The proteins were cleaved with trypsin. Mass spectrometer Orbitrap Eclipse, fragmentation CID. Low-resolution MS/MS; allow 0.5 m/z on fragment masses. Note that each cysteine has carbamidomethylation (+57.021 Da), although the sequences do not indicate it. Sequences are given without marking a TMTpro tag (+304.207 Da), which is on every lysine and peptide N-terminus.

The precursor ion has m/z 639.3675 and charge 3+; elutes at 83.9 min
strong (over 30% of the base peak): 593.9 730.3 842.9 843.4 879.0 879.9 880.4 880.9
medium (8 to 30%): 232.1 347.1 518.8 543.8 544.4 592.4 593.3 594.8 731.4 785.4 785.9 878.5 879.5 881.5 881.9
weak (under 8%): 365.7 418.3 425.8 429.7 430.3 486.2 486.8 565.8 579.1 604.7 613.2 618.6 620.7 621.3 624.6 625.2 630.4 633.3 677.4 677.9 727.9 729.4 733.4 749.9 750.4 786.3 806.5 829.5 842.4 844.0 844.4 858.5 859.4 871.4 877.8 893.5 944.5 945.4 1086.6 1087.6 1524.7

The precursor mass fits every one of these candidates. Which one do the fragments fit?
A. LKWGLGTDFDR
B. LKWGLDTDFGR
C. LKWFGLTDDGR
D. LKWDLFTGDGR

The answer is C. Matched b and y ion counts: 6 for A, 9 for B, 15 for C and 11 for D.

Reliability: firm, 99%
Explained peaks: 232.1: y2, 347.1: y3, 418.3: b1, 425.8: b2++, 518.8: b3++, 592.4: b4++, 677.4: b6++, 727.9: b7++, 733.4: y7, 749.9: y10++, 785.4: b8++, 842.9: b9++, 871.4: b10++, 880.4: y8